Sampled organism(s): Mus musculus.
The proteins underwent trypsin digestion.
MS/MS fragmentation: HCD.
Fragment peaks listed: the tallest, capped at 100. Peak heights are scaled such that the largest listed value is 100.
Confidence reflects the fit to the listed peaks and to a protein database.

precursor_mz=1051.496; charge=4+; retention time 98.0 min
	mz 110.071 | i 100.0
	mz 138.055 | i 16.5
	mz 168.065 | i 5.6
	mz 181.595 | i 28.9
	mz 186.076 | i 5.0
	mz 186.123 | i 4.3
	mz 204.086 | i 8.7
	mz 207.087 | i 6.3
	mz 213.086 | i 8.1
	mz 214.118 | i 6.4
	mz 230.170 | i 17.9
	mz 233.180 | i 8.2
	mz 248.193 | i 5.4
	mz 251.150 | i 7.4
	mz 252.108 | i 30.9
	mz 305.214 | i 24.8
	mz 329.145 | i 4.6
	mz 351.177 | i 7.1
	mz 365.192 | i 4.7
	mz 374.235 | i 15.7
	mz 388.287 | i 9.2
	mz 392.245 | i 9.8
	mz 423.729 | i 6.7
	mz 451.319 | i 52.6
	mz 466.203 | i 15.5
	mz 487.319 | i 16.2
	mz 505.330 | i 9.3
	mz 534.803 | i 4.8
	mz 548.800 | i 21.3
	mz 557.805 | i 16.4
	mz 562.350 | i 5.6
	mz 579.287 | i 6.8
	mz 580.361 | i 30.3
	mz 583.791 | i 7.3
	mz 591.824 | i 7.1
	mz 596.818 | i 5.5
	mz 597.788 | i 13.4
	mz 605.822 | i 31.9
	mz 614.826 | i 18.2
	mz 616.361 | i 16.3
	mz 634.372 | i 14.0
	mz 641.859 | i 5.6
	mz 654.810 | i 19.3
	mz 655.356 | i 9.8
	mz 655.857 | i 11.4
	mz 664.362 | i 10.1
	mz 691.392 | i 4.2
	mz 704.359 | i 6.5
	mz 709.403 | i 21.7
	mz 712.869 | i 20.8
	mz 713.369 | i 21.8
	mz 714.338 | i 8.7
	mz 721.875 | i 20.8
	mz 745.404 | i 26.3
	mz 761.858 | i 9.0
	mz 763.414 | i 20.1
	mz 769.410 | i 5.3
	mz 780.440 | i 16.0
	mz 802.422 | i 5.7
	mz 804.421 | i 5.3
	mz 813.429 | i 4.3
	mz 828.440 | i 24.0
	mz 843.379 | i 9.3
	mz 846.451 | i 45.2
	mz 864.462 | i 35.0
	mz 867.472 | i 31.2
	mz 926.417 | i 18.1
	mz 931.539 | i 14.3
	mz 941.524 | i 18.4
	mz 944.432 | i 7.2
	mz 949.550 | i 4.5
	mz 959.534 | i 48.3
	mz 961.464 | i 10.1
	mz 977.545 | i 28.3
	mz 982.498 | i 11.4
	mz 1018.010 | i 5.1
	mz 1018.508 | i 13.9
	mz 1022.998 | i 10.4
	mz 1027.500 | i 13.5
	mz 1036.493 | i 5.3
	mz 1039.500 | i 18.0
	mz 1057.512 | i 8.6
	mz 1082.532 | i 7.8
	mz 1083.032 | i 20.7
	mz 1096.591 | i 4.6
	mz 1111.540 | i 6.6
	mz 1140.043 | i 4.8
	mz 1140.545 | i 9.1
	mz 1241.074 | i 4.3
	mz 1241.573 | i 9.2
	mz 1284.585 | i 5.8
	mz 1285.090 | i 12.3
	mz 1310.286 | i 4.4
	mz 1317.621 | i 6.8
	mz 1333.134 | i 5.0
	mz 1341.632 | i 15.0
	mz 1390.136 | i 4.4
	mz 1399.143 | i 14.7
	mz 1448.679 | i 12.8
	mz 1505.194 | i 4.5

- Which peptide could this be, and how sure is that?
  [TMTpro]-S[Phospho]LEETLHNVDLSSDDELPRDEEALEDSAEEK[TMTpro]
Match probability: 0.99

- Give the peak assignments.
  Imm-H	110.071
y1	451.319
b6-H3PO4	959.534
b5-H3PO4	846.451
b8-H3PO4²⁺	605.822
y5	867.472
internal-HN	252.108
y2	580.361
b4-H3PO4	745.404
tag ion	305.214
y3	709.403
b7-H3PO4²⁺	548.800
y4-NH3	763.414
b8²⁺	654.810
b5-H2O	926.417
b6-H2O	1039.500
b3-H3PO4	616.361
b2-H3PO4	487.319
y4	780.440
internal-HNVD	466.203
b7²⁺	597.788
y20²⁺ iso1	1285.090
b9-H3PO4²⁺ iso1	655.857
y6	982.498
y14²⁺	961.464
b9-H3PO4²⁺	655.356
b4	843.379
y19²⁺ iso1	1241.573
y17²⁺ iso1	1140.545
b10²⁺	761.858
b3	714.338
b6	1057.512
y16²⁺	1082.532
internal-LH	251.150
b5	944.432
internal-HNV	351.177
y7	1111.540
internal-NV	214.118
y20²⁺	1284.585
y2-H2O	562.350
b11-H3PO4²⁺	769.410
y15²⁺	1018.010
y17²⁺	1140.043
internal-LHN	365.192
b7-H3PO4	1096.591
internal-NVD	329.145
y24²⁺	1505.194
b21²⁺	1390.136
y19²⁺	1241.074
internal-NV-CO	186.123
y3-H2O	691.392

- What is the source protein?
  Caveolae-associated protein 2 (Cavin2, Q63918), residues 192 to 222.

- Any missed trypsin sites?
  Missed sites: 1, after R19.